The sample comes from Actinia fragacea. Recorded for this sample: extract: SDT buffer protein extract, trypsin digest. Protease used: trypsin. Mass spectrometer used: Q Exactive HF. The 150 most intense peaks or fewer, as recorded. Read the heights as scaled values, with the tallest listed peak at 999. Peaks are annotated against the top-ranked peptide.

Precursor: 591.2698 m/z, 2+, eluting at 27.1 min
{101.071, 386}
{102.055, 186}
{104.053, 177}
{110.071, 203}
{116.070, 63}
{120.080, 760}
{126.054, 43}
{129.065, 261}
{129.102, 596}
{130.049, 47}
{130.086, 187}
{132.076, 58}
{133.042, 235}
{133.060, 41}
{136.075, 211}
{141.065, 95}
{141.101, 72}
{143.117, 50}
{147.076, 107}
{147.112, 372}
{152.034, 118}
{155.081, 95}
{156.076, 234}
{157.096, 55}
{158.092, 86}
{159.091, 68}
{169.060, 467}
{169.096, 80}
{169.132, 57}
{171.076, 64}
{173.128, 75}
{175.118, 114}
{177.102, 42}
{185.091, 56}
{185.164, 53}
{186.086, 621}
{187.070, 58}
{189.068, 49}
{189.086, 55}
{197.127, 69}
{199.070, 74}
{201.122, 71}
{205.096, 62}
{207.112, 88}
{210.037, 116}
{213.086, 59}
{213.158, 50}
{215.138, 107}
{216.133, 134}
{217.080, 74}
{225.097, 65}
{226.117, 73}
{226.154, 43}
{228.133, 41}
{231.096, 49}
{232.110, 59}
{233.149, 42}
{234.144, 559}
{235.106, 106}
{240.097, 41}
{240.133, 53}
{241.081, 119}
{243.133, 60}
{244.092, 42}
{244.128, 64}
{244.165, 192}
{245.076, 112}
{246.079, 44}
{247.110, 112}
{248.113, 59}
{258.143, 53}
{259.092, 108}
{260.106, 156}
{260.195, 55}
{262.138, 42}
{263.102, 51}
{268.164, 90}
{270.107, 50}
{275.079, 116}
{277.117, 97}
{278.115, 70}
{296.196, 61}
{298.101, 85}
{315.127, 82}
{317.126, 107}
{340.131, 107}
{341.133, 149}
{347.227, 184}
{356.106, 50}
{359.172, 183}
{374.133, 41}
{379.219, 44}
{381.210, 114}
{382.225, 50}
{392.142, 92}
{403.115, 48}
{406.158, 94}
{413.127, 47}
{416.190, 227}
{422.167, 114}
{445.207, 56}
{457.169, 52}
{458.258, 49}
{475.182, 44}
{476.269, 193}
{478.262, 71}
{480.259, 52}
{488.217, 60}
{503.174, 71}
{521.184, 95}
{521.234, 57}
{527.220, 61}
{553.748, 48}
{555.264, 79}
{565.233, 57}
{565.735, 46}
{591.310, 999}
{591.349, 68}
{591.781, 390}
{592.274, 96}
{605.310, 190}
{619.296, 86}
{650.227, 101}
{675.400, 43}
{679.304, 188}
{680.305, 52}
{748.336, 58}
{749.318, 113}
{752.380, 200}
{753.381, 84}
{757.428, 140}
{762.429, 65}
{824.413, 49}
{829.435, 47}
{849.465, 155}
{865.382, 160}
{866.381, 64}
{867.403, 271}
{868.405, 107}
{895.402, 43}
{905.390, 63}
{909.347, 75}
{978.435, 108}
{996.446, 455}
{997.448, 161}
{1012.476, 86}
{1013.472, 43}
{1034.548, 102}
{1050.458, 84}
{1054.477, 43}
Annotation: 120.08 (Imm-F), 186.09 (b2), 129.10 (y1-H2O), 234.14 (y2), 169.06 (b2-NH3), 996.45 (y8), 101.07 (Imm-Q), 147.11 (y1), 867.40 (y7), 752.38 (y6), 476.27 (y4), 605.31 (y5), 130.09 (y1-NH3), 102.06 (Imm-E), 347.23 (y3), 997.45 (y8 13C), 216.13 (y2-H2O), 978.44 (y8-H2O), 868.41 (y7 13C), 521.18 (int EDFE), 406.16 (int FEE), 392.14 (int EDF), 158.09 (a2), 298.10 (b3-NH3), 753.38 (y6 13C), 315.13 (b3), 458.26 (y4-H2O), 553.75 (y9-H2O 2+), 413.13 (b4-NH3), 374.13 (int EDF-H2O)
Assignment: GQEDFEEISK, confident
PTMs: none | Precursor error: +0.2 ppm | Explained intensity: 38% | Bonds covered: 8 of 9 | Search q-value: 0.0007 | Observed mass: 1180.525 Da | Order not shown by the fragments: G1-Q2